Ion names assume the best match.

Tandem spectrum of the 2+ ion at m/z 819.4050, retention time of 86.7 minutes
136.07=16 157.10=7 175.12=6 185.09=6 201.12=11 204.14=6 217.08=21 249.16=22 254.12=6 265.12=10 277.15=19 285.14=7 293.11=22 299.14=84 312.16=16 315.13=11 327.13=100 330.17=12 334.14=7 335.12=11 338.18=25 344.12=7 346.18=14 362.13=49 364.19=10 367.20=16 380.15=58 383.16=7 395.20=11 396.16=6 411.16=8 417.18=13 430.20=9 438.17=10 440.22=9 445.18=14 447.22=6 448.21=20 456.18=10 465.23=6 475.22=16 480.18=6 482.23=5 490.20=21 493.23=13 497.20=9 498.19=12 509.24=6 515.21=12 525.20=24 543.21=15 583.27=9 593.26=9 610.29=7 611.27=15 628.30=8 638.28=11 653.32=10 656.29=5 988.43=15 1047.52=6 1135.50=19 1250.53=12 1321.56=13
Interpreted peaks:
* 204.14 = y2
* 315.13 = b3
* 1047.52 = y10
Ranked matches: {"DAQYLASLETLDNGK": "60%"}
Precursor neutral mass: 1636.795 Da
Likely interfering peptide: SPMADFGYDISDYR, charge 2, m/z 818.85; its peaks: y1 175.12, b2 185.09, y2 338.18, y5 653.32, y8 988.43, y9 1135.50, y10 1250.53, y11 1321.56

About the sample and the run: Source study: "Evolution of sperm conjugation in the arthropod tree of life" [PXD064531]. Proteins were proteolysed with trypsin. Acquisition was done on Orbitrap Fusion Lumos.